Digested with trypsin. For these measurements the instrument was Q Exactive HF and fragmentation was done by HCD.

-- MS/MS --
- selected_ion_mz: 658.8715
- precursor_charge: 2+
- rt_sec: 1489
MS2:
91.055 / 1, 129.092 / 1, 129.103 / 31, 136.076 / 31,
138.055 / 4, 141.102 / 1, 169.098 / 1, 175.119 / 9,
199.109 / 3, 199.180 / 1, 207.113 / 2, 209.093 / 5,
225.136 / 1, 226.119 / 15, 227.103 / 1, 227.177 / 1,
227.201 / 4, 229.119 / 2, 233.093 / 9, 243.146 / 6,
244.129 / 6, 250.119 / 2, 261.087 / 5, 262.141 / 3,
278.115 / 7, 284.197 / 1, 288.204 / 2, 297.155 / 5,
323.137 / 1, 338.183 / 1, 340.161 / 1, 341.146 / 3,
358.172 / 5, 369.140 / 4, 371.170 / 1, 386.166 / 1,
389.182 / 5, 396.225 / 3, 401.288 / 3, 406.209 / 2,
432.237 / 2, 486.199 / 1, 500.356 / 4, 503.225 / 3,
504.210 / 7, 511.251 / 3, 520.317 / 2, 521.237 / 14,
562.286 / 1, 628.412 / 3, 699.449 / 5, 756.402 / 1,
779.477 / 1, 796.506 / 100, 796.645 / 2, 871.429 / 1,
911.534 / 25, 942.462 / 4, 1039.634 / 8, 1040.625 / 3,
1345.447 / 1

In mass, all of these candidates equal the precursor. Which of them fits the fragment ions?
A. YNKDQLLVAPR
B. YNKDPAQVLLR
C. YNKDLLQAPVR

Candidate B. A count of matched b and y ions gives 8 for A, 13 for B and 8 for C.

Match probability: 99%
Identified fragments:
- 136.08: Y immonium
- 141.10: int PA-CO
- 169.10: int PA
- 175.12: y1
- 199.18: int LL-CO
- 227.18: int LL
- 243.15: int NK
- 244.13: int KD
- 250.12: a2
- 261.09: b2-NH3
- 278.12: b2
- 288.20: y2
- 297.16: int PAQ
- 358.17: int NKD
- 389.18: b3-NH3
- 396.23: int PAQV
- 401.29: y3
- 406.21: b3
- 500.36: y4
- 503.23: b4-H2O
- 504.21: b4-NH3
- 520.32: y9++
- 521.24: b4
- 628.41: y5
- 699.45: y6
- 779.48: y7-NH3
- 796.51: y7
- 911.53: y8
- 1039.63: y9